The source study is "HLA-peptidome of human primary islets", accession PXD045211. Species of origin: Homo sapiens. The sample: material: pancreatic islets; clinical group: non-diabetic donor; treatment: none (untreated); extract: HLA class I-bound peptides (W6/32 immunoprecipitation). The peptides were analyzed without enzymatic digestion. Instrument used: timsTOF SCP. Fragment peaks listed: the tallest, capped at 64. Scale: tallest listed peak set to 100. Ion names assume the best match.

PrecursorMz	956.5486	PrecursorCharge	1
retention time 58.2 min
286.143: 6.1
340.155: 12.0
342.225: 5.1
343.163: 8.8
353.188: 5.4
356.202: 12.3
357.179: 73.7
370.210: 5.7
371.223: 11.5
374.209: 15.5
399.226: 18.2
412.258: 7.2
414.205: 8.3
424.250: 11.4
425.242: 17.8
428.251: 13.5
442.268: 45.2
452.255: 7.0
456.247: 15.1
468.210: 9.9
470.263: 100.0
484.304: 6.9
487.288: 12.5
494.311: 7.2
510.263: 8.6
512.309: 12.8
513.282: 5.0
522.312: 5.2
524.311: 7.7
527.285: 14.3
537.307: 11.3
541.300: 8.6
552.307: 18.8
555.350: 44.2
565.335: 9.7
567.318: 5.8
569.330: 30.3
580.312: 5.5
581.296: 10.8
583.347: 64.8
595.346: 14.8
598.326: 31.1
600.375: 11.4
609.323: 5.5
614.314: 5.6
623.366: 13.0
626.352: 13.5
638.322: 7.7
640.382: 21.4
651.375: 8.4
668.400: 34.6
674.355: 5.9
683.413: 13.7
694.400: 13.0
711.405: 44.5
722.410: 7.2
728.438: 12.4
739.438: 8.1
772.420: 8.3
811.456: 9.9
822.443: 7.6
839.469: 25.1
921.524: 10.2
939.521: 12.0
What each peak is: 286.143 LDG internal; 357.179 b(4); 370.210 LQQ internal; 374.209 y(3); 399.226 LDGL internal; 412.258 GLLQ internal; 442.268 a(5); 452.255 b(5)-H2O; 470.263 b(5); 487.288 y(4); 555.350 a(6); 565.335 b(6)-H2O; 583.347 b(6); 600.375 y(5); 683.413 a(7); 711.405 b(7); 772.420 y(7); 822.443 b(8)-NH3; 839.469 b(8); 939.521 p-NH3
Interpretation: ALDGLLQQV (prob. 65%) / IENLGAIQV (prob. 20%) / AVDALLQGAV (prob. 10%)
Neutral mass: 955.541 Da